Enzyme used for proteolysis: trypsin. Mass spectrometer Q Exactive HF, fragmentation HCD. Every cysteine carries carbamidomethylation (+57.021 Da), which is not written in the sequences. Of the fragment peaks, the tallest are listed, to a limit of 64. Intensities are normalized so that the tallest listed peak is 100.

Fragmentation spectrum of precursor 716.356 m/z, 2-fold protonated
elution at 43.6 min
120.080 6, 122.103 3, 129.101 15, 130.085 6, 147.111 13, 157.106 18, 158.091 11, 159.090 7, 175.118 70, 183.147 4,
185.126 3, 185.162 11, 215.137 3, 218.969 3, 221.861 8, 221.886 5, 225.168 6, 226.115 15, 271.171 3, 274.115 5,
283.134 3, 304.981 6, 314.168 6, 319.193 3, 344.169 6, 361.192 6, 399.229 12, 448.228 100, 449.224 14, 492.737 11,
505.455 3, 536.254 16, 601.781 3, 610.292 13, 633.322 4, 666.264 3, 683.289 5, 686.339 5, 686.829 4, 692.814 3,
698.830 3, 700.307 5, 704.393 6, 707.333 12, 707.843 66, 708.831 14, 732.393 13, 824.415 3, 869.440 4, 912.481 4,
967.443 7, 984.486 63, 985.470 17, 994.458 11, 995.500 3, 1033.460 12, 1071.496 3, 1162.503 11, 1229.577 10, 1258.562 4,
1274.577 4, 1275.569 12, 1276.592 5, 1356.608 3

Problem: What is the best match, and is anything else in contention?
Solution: RLESFVHDSWR (very high, 99%)

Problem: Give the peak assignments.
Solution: 120.08 is Imm-F | 157.11 is y1-H2O | 158.09 is y1-NH3 | 159.09 is Imm-W | 175.12 is y1 | 274.12 is int SW | 344.17 is y2-NH3 | 361.19 is y2 | 399.23 is b3 | 448.23 is y3 | 492.74 is b8++ | 536.25 is b9++ | 633.32 is b5 | 683.29 is y5-NH3 | 700.31 is y5 | 707.33 is prec-H2O++ | 707.84 is prec-NH3++ | 732.39 is b6 | 869.44 is b7 | 967.44 is b8-NH3 | 984.49 is b8 | 1033.46 is y8 | 1071.50 is b9 | 1162.50 is y9 | 1258.56 is y10-NH3 | 1275.57 is y10

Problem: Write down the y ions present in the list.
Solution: y1, y2, y3, y5, y8, y9 and y10.

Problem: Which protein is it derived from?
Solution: Large ribosomal subunit protein uL30-like 1 (Rpl7l1, Q9D8M4), residues 51 to 61.

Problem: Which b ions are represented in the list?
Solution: b3, b5, b6, b7, b8 and b9.

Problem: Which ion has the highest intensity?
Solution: Identity of m/z 448.228: y3 - the last 3 residues (SWR), charge 1+.